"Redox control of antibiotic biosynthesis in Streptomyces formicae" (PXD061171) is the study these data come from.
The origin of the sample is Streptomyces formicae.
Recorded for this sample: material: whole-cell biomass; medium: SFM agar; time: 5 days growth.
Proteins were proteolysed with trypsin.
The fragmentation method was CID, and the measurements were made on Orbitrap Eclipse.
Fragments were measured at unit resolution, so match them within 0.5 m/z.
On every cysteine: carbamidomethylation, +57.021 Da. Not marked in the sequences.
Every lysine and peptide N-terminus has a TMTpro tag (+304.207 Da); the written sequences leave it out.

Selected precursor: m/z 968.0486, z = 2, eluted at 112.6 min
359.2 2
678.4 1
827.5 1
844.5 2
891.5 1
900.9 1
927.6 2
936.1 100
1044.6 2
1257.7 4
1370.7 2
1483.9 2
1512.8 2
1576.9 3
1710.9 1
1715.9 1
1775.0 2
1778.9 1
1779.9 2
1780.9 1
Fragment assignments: 359.2 -> y3, 678.4 -> b3, 827.5 -> y8-NH3, 891.5 -> b5, 1044.6 -> y10, 1257.7 -> y12, 1576.9 -> b12
Possible peptides:
  M(ox)LINVAETVVADALR	90%
Chemical formula: C78[13C]7H148N20[15N]2O26S
Theoretical neutral mass: 1934.0831 Da
Matched intensity: 11%
Backbone bonds with an ion: 3 of 14
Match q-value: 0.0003
From protein: phosphoenolpyruvate--glycerone phosphotransferase (KY5_0811, A0A291Q277)
Organism: Streptomyces formicae
Observed mass: 1934.083 Da
Order taken from the database: M1-I3, N4-V5, A6-D12, A13-R15